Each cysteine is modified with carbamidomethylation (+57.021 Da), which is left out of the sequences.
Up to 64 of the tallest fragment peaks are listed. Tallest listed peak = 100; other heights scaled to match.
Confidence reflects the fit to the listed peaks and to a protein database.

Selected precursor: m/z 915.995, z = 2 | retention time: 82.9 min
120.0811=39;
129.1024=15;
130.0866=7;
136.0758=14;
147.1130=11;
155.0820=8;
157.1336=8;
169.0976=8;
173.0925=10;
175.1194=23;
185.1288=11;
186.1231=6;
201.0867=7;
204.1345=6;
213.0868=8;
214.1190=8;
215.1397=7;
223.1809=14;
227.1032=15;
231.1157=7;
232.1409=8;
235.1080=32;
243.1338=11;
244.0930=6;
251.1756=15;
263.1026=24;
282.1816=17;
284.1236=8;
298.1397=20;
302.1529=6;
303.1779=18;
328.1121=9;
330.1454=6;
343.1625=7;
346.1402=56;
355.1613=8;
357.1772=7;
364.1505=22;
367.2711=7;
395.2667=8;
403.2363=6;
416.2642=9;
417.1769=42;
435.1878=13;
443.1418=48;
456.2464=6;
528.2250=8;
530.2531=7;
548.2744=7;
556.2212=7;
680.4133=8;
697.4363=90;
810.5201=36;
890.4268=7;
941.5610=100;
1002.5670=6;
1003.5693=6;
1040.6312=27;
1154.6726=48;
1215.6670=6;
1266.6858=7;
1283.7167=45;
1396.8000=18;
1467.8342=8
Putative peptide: DFTALENVMLPALIAGR
Reliability: confident, 99%
Calculated monoisotopic mass: 1829.9710 Da
Backbone bonds with an ion: 13 of 16
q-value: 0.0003
Protein: Lipoprotein-releasing system ATP-binding protein LolD (lolD, Q73L25)
Residues: 101-117
Matched peaks: 175.1194: y1, 232.1409: y2, 303.1779: y3, 416.2642: y4, 697.4363: y7, 810.5201: y8, 941.5610: y9, 1040.6312: y10, 1154.6726: y11, 1283.7167: y12, 1396.8000: y13, 1467.8342: y14, 263.1026: b2, 364.1505: b3, 435.1878: b4, 548.2744: b5, 890.4268: b8, 680.4133: y7-NH3, 1266.6858: y12-NH3, 346.1402: b3-H2O, 417.1769: b4-H2O, 235.1080: a2, 155.0820: int TA-H2O, 157.1336: int AL-CO, 169.0976: int PA, 173.0925: int TA, 185.1288: int AL, 186.1231: int NV-CO, 214.1190: int NV, 215.1397: int LE-CO, 231.1157: int VM, 243.1338: int LE, 244.0930: int EN, 282.1816: int LPA, 343.1625: int ENV, 357.1772: int LEN, 395.2667: int LPAL, 456.2464: int LENV, 120.0811: imm(F)

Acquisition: In terms of species, the sample is from Treponema denticola ATCC 35405. Sample conditions: strain: ATCC 35405. Digestion was done with trypsin. MS instrument: Q Exactive | fragmentation: HCD.